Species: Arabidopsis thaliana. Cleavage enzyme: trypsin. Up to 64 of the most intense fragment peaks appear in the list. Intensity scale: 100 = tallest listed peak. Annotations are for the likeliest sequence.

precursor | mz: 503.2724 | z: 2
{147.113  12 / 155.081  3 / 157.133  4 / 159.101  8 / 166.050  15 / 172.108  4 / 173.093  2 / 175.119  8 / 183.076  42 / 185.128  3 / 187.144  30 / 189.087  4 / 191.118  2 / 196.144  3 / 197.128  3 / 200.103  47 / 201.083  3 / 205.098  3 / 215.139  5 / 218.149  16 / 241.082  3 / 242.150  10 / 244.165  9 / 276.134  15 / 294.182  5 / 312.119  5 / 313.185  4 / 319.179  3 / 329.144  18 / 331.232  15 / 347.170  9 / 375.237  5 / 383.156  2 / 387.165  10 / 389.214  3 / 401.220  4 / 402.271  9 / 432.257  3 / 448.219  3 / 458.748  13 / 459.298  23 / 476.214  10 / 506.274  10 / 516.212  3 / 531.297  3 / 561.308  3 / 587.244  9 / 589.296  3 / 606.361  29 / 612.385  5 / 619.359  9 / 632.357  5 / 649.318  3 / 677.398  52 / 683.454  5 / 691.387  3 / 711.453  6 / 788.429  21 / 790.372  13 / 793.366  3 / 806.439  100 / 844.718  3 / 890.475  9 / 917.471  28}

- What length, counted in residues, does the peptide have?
  Residues: 10.

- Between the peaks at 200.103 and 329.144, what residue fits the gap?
  The step is 129.041; glutamate (E) has residue mass 129.043 and matches it.

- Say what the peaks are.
  y1	147.113
int(AL-CO)	157.133
a2	172.108
b2-NH3	183.076
int(AL)	185.128
b2	200.103
int(FG)	205.098
y2	218.149
int(GAL)	242.150
int(AFG)	276.134
b3-NH3	312.119
int(GALA)	313.185
b3	329.144
y3	331.232
int(AFGA)	347.170
b4-NH3	383.156
y4	402.271
y9-H2O^2+	458.748
y5	459.298
int(QEAF)	476.214
b6-NH3	587.244
y6	606.361
y7	677.398
y8-H2O	788.429
y8	806.439
y9-NH3	917.471

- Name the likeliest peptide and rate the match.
  AQEAFGALAK [firm, 99%]

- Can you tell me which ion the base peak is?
  Peak at m/z 806.439, assigned y8: the last 8 residues (EAFGALAK), charge 1+.

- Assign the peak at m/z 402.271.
  Ion: y4. m/z: 402.271. Corresponds to the last 4 residues (ALAK), charge 1+.

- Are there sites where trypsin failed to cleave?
  None were missed.